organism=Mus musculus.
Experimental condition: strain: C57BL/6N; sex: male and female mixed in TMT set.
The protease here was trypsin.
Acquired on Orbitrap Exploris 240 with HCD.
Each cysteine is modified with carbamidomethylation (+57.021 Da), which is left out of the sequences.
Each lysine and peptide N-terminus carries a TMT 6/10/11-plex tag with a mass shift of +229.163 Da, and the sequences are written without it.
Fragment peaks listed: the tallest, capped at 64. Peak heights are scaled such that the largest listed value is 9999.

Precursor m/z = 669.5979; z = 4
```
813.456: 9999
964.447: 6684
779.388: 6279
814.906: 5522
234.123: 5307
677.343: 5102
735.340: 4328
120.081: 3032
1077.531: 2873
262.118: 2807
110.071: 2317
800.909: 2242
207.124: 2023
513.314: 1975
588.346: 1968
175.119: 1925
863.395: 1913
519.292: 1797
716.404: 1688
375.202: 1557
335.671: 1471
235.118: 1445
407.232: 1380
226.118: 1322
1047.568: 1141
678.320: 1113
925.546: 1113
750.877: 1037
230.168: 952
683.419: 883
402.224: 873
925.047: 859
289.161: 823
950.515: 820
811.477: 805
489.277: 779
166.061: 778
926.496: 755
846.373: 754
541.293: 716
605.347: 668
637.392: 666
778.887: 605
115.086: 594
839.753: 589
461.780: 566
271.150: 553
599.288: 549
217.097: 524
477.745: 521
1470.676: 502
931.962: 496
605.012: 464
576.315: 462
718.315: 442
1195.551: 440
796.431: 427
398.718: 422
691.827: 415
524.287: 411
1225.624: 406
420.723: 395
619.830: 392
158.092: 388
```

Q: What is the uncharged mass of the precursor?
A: Mass (neutral) 2674.362 Da, computed as (m/z − 1.00728) × 4.

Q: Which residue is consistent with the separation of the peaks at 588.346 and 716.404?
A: The spacing of 128.058 matches glutamine (Q), whose residue mass is 128.059.

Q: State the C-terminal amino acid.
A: It is arginine (R).

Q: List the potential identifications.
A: GDYKDNSDFGAPHPQVQSVR, probability 99%

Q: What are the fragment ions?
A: 110.071 = Imm-H; 120.081 = Imm-F; 158.092 = y1-NH3; 175.119 = y1; 207.124 = internal-PH-CO; 226.118 = internal-PQ; 235.118 = internal-PH; 398.718 = y7-NH3++; 402.224 = b2; 407.232 = y7++; 461.780 = b4++; 489.277 = y4; 519.292 = b5++; 524.287 = y9++; 576.315 = b6++; 588.346 = y5; 619.830 = b7++; 677.343 = b8++; 716.404 = y6; 750.877 = b9++; 779.388 = b10++; 796.431 = y7-NH3; 813.456 = y7; 814.906 = b11++; 931.962 = b13++; 950.515 = y8; 1047.568 = y9